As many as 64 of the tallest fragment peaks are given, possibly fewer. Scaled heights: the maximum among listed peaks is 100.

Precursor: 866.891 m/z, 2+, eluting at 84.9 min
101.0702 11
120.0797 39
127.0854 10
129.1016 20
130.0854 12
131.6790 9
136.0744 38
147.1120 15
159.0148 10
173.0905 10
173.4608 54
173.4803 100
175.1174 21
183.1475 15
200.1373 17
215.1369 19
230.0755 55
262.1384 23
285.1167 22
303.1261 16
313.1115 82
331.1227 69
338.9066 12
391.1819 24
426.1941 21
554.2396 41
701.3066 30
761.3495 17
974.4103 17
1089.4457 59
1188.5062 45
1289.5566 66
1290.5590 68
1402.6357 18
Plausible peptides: {"DNTLTVDC[Carbamidomethyl]LFYEDK": "99%"}
Modified residues: carbamidomethylation on C8; Molecular formula: C75H113N17O28S; Calculated monoisotopic mass: 1731.7662 Da; Share of listed intensity explained: 72%; Cleavages seen: 11 of 13; Neutral mass: 1731.767 Da
Ion assignments:
- imm(F), 120.0797
- y_1-H2O, 129.1016
- y_1-NH3, 130.0854
- imm(Y), 136.0744
- y_1, 147.1120
- internal TL, 215.1369
- b_2, 230.0755
- y_2, 262.1384
- a_3, 303.1261
- b_3-H2O, 313.1115
- b_3, 331.1227
- y_3, 391.1819
- b_4-H2O, 426.1941
- y_4, 554.2396
- y_5, 701.3066
- y_7, 974.4103
- y_8, 1089.4457
- y_9, 1188.5062
- y_10, 1289.5566
- y_10 iso1, 1290.5590
- y_11, 1402.6357

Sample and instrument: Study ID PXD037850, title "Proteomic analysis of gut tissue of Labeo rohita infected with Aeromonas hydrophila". Sample organism: Labeo rohita. Sample conditions: material: intestine tissue; treatment: vehicle (PBS injection); time: 48 hours post infection. The protein sample was treated with trypsin for digestion. Which instrument and fragmentation? Orbitrap Fusion and HCD.